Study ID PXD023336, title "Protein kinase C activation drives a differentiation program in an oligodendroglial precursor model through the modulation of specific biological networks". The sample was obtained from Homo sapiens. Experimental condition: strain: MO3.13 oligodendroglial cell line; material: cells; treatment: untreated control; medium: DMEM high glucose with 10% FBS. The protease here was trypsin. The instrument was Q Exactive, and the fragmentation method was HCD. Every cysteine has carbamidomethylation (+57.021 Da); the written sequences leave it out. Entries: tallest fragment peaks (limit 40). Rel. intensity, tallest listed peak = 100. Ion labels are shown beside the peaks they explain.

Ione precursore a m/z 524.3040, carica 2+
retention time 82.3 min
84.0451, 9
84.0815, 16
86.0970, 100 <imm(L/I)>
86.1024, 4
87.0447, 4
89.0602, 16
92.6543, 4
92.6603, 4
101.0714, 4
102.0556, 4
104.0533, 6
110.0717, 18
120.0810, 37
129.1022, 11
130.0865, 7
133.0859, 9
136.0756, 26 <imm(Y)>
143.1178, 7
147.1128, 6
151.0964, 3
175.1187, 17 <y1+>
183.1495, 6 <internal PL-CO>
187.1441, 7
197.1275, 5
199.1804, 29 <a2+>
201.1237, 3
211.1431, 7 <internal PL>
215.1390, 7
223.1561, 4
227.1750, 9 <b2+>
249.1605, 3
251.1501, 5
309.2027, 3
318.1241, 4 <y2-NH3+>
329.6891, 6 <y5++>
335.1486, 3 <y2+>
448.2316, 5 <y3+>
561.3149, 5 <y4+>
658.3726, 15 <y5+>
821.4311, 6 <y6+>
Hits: {"LIYPLLCR": "99%"}
PTMs: only the fixed ones
Elemental formula: C49H82N12O11S
Error: -1.2 ppm
Intensity explained: 54%
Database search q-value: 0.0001
Measured neutral mass: 1046.593 Da
Residues the ladder does not order: none